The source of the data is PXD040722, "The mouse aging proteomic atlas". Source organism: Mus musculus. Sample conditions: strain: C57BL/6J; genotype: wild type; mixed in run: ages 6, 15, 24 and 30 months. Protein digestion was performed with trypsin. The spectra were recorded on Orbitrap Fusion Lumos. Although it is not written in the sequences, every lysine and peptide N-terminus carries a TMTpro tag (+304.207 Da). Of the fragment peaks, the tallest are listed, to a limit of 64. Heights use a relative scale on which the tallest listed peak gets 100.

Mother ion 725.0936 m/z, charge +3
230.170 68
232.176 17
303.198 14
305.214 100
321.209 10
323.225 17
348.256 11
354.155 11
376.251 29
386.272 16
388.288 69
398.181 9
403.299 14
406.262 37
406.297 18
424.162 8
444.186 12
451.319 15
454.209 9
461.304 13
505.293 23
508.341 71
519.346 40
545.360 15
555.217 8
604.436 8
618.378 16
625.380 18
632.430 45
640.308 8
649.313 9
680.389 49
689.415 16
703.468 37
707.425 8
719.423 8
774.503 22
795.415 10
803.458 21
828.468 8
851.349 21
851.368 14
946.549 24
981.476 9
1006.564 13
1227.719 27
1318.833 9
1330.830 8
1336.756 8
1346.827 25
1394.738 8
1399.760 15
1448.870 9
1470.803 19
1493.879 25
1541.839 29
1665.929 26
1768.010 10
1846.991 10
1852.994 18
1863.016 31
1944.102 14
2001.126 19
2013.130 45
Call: TLLAAGDKDGDGK [0.99]
Calculated mass: 2172.2572 Da
Precursor error: +0.8 ppm
Bonds covered: 10 of 12
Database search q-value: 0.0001
Protein match: Parvalbumin alpha (Pvalb, P32848)
Measured neutral mass: 2172.259 Da
Ions assigned: whole tag 305.214; y2 508.341; y4 680.389; b3 632.430; b2 519.346; b4 703.468; b1 406.262; y10 1541.839; y6 1227.719; b11 1665.929; b9 1493.879; b7 946.549; b5 774.503; y9 1470.803; y1 451.319; y8 1399.760; y5 795.415; y12 1768.010; a3 604.436; parent-NH3 3+ 719.423